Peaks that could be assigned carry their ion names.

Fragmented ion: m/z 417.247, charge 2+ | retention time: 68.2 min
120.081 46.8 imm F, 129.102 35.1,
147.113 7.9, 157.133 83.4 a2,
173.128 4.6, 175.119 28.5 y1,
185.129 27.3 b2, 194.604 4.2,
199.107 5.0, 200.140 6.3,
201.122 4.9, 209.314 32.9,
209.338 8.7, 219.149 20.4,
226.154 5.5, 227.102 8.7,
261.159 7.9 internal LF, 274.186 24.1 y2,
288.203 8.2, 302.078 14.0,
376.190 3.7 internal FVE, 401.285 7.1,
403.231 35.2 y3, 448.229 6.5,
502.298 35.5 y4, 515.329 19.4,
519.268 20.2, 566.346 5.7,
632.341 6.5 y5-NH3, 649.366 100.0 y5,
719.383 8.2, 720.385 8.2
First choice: ALFVEVR
Posterior probability: 0.99
Could also be: n/a
Modifications: none | Elemental formula: C39H64N10O10 | Backbone bonds with an ion: 5 of 6 | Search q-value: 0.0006 | Source protein: Large ribosomal subunit protein bL33 (rpmG, A0A3S6QNB0) | Location: 43-49 | Observed mass: 832.479 Da | Order not fixed by the main ion series: A1-L2

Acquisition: Proteins were subjected to digestion with trypsin. MS instrument: Q Exactive HF | fragmentation: HCD.